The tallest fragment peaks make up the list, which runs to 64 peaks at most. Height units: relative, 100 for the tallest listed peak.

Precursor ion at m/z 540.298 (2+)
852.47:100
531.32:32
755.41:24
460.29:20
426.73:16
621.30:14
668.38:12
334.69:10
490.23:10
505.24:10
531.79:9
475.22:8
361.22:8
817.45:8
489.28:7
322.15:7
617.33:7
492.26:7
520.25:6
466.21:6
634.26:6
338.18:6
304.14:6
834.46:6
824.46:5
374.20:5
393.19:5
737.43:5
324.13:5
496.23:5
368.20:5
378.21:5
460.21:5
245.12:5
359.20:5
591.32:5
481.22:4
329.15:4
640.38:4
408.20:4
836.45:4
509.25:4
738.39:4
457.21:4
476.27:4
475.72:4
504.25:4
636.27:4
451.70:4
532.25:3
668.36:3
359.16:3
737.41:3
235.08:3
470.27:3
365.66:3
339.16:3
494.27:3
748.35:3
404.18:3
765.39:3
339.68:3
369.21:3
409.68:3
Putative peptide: QVPSHAVVSR (99%)
Modified residues: none
Molecular formula: C46H78N16O14
Calculated mass: 1078.5883 Da
Intensity explained: 58%
Backbone bonds with an ion: 7 of 9
From protein: Lactotransferrin (Ltf, P08071)
Protein's organism: Mus musculus
Peptide ends: one end was not made by the enzyme
Order not shown by the fragments: V8-R10
Peak labels: 245.12 is y2-17; 304.14 is int(PSH-18); 322.15 is int(PSH); 334.69 is y6(2+); 361.22 is y3; 369.21 is y7-18(2+); 378.21 is y7(2+); 393.19 is int(PSHA); 426.73 is y8(2+); 460.29 is y4; 476.27 is y9(2+); 492.26 is int(PSHAV); 531.32 is y5; 531.79 is parent-17(2+); 532.25 is b5-17; 591.32 is int(PSHAVV); 668.38 is y6; 737.41 is y7-18; 738.39 is y7-17; 755.41 is y7; 834.46 is y8-18; 852.47 is y8

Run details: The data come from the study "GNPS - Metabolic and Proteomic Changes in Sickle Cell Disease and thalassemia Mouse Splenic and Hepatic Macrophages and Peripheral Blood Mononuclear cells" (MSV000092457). Sample source (organism): Mus musculus. Conditions of this sample: material: spleen macrophages; health: beta-thalassemia; genotype: Hbbth3/+ (heterozygous beta1/beta2 globin deletion). Cleaved with trypsin. MS used: timsTOF Pro 2.